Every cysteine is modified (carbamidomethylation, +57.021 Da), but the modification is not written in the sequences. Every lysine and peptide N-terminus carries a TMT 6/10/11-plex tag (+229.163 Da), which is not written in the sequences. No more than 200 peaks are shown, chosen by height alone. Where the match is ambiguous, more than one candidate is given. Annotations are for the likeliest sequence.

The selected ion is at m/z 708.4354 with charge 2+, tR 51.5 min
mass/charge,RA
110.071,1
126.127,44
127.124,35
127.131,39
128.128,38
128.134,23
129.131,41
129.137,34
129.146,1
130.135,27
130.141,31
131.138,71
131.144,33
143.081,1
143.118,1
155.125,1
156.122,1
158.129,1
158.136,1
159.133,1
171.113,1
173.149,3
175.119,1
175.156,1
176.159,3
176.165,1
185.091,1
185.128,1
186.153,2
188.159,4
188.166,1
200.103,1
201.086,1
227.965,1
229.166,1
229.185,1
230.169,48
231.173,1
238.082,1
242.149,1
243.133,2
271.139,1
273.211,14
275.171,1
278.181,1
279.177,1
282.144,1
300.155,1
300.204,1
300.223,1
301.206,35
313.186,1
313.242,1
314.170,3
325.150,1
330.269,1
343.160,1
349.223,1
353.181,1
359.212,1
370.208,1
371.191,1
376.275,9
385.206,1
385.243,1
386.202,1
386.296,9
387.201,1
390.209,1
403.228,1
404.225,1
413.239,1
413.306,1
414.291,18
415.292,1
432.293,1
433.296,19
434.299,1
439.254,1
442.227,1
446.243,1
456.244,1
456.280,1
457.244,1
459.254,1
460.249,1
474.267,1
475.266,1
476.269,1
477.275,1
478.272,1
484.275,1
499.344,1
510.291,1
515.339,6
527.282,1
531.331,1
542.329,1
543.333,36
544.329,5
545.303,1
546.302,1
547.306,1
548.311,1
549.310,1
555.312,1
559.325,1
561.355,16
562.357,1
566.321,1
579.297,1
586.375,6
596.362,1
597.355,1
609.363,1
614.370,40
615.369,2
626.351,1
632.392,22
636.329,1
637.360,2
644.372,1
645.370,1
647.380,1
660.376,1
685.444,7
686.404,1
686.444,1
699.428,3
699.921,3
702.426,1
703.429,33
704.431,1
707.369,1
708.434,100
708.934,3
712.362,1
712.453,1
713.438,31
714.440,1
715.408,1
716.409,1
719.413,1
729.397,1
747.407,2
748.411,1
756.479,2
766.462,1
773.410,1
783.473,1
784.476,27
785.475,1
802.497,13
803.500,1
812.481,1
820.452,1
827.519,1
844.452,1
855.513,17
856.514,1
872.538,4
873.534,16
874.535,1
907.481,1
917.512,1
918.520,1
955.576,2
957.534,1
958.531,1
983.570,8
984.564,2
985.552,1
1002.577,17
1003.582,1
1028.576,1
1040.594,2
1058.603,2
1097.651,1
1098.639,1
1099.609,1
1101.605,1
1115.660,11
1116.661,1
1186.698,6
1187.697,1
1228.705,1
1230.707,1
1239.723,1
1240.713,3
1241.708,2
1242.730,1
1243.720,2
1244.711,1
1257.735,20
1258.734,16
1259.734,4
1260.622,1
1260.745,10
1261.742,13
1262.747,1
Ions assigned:
126.127 reporter ion
127.124 reporter ion
127.131 reporter ion
128.128 reporter ion
128.134 reporter ion
129.131 reporter ion
129.137 reporter ion
130.135 reporter ion
130.141 reporter ion
131.138 reporter ion
131.144 reporter ion
143.081 internal AA
143.118 internal AV-CO
171.113 internal AV
200.103 internal AQ
201.086 internal EA
230.169 tag ion
231.173 tag ion iso1
242.149 internal AVA
243.133 internal IE
271.139 internal AAQ
273.211 a1
282.144 internal EAV-H2O
300.155 internal EAV
301.206 b1
313.186 internal AVAA
314.170 internal IEA
370.208 internal VAAQ
371.191 internal EAVA
376.275 y1
386.296 a2
413.239 internal IEAV
414.291 b2
415.292 b2 iso1
433.296 y2
434.299 y2 iso1
515.339 a3
543.333 b3
544.329 y3-NH3
561.355 y3
562.357 y3 iso1
586.375 a4
596.362 b4-H2O
614.370 b4
615.369 b4 iso1
632.392 y4
685.444 a5
686.404 y5-NH3
686.444 a5 iso1
699.428 prec-H2O++
699.921 prec-NH3++
703.429 y5
704.431 y5 iso1
708.434 prec++
708.934 prec++ iso1
713.438 b5
714.440 b5 iso1
756.479 a6
766.462 b6-H2O
784.476 b6
785.475 b6 iso1
802.497 y6
803.500 y6 iso1
827.519 a7
855.513 b7
856.514 b7 iso1
873.534 y7
874.535 y7 iso1
955.576 a8
983.570 b8
985.552 y8-NH3
1002.577 y8
1003.582 y8 iso1
1040.594 b9
1097.651 y9-H2O
1098.639 y9-NH3
1115.660 y9
1116.661 y9 iso1
Best candidate: AIEAVAAQGK
Reliability: 99%
Modified residues: only the fixed ones
Chemical formula: C57[13C]8H112N14[15N]2O18
Precursor mass error: +0.9 ppm
Matched intensity: 86%
Cleavages seen: 9 of 9
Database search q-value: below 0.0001
Measured neutral mass: 1414.856 Da
Residues whose order the peaks leave open: none

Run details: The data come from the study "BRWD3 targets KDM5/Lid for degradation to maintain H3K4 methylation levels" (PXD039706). Source species: Drosophila melanogaster. Conditions of this sample: material: embryos; time: 18-24 h after egg laying; extract: anti-HA immunoprecipitation; mixed conditions: BRWD3-HA IP and Oregon-R control IP, 3 replicates each. Proteolytic enzyme: trypsin. MS2 spectra: HCD, acquired on Orbitrap Fusion.